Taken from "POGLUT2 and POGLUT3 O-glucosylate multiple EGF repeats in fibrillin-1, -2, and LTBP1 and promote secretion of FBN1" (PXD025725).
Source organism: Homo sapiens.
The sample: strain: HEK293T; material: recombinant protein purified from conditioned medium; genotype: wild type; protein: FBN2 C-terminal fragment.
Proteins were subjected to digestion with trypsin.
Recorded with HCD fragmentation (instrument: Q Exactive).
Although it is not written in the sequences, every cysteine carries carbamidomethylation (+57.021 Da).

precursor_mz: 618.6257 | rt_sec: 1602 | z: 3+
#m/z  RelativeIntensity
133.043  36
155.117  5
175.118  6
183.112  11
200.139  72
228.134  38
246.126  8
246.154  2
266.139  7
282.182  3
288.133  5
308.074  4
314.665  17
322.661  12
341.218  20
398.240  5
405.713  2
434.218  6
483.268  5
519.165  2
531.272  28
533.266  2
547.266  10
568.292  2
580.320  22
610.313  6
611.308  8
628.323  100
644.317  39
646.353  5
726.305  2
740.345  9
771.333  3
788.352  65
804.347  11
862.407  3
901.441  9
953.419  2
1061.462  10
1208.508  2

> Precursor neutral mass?
Multiplying (m/z − 1.00728) by 3 gives a neutral mass of 1852.855 Da.

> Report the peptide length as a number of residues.
16 amino acid residues.

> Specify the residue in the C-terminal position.
R (arginine).

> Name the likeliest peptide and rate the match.
NLIGTFM[+15.9949]CICPPGMAR [99%]

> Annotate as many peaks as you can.
628.323 is y6, 200.139 is a2, 788.352 is y7, 228.134 is b2, 133.043 is C(cam) immonium, 531.272 is y5, 341.218 is b3, 314.665 is y6^2+, 1061.462 is y9, 901.441 is y8, 266.139 is y5^2+, 175.118 is y1, 434.218 is y4, 646.353 is b6, 398.240 is b4, 308.074 is int(M[+15.9949]C), 771.333 is y7-17, 953.419 is b8, 246.154 is y2, 1208.508 is y10

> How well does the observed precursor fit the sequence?
Referenced to the computed m/z of 618.6225, the error is +5.2 ppm.

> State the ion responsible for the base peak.
The signal at m/z 628.323 is annotated y6: the last 6 residues (PPGMAR), charge 1+.

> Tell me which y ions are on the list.
y1, y2, y4, y5, y6, y7, y8, y9 and y10.